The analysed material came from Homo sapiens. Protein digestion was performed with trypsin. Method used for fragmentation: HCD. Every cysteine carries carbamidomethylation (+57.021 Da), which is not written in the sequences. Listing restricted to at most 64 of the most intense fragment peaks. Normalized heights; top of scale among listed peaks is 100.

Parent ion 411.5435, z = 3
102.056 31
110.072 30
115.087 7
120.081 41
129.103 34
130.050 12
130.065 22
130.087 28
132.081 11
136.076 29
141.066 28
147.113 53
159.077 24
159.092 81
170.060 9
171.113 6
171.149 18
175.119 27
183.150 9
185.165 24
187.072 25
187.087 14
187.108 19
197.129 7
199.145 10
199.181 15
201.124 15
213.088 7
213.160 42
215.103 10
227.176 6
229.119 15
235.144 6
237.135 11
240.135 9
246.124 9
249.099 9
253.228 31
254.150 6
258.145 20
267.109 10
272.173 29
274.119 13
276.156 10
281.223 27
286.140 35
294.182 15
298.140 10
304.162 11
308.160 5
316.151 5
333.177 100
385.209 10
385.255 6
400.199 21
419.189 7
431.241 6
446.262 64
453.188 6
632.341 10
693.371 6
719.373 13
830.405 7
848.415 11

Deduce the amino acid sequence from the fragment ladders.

Precursor m/z = 411.5435, charge = 3+, neutral mass = 1231.609 Da.

With water plus a proton (19.018) as the starting point, the y ladder from the C-terminus reads:
y1 147.113: +128.095 = K
y2 276.156: +129.043 = E
y3 333.177: +57.021 = G
y4 446.262: +113.085 = L/I
y5 632.341: +186.079 = W
y6 719.373: +87.032 = S
y7 848.415: +129.042 = E
Remaining mass between the last y ion and MH+: 384.20 = an unread stretch

b ions in order from the N-terminus, measured from a proton (1.007):
b 187.072: +186.065 = perhaps W, or A + D, or E + G (order unknown)
b 286.140: +99.068 = V
b 385.209: +99.069 = V

Putting the steps together: [186.065]VVESWLGEK. This is not a full sequence. Leu and Ile weigh the same, so both are written L.

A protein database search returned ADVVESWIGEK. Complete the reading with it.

186.065 Da is AD, whose residues add up to 186.064.
The peptide's calculated mass is 1231.608 Da.

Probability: 99%
Peak assignments: 333.177 -> y3, 159.092 -> imm(W), 446.262 -> y4, 147.113 -> y1, 286.140 -> b3, 129.103 -> y1-H2O, 102.056 -> imm(E), 130.087 -> y1-NH3, 187.072 -> b2, 159.077 -> a2, 258.145 -> a3, 187.108 -> internal DV-CO, 171.149 -> internal VV-CO, 229.119 -> internal VE, 201.124 -> internal VE-CO, 719.373 -> y6, 274.119 -> internal SW, 848.415 -> y7, 276.156 -> y2, 385.209 -> b4, 632.341 -> y5, 199.145 -> internal VV, 215.103 -> internal DV, 246.124 -> internal SW-CO, 830.405 -> y7-H2O, 171.113 -> internal IG, 308.160 -> y5-NH3++, 316.151 -> y3-NH3